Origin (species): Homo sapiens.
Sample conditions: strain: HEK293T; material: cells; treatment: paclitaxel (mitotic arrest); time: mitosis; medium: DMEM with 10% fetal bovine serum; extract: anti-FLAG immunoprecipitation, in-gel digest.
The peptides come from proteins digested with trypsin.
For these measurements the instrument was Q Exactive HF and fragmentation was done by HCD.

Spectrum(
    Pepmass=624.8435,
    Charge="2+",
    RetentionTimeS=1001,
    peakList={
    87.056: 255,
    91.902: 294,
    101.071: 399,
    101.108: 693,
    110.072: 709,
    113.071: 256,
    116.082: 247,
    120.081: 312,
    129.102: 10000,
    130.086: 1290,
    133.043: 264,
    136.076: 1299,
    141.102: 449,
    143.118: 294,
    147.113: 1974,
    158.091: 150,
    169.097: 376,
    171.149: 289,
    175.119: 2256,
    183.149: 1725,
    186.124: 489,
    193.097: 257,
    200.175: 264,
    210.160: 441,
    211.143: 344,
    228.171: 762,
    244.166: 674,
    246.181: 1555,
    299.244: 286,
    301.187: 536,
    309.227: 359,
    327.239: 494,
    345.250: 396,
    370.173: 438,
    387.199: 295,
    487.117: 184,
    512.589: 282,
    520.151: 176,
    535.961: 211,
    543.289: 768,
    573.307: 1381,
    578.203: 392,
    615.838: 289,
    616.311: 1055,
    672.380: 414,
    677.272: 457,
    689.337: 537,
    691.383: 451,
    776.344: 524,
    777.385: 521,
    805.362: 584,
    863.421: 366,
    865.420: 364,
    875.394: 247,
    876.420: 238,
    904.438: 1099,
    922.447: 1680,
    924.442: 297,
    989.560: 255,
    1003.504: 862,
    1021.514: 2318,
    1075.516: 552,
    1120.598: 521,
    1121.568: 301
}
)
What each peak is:
ion	m/z
y1 +K	147.113
y2 +V	246.181
y3 +V	345.250
y6 +SC(+57.02)V	691.383
y7 +C(+71.04)	865.420
y8 +G	922.447
y9 +V	1021.514
b2 +KV	228.171
b3 +V	327.239
b7	805.362
b8 +V	904.438
b9 +V	1003.504
y1-H2O	129.102
y1-NH3	130.086
b2-H2O	210.160
b2-NH3	211.143
b3-H2O	309.227
a1	101.108
a2	200.175
a3	299.244
prec-H2O++	615.838
imm(C(cam))	133.043
Likeliest peptide: KVVGC(+71.04)SC(+57.02)VVVK, probability 90%
Chemical formula: C53H97N15O15S2
Error: -0.4 ppm
Matched intensity: 55%
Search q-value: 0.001
Source protein: Small ribosomal subunit protein eS12 (RPS12, P25398)
Protein positions: 102-112
Protein's organism: Homo sapiens
Neutral mass: 1247.672 Da
Order not shown by the fragments: K1-V2, S6-C7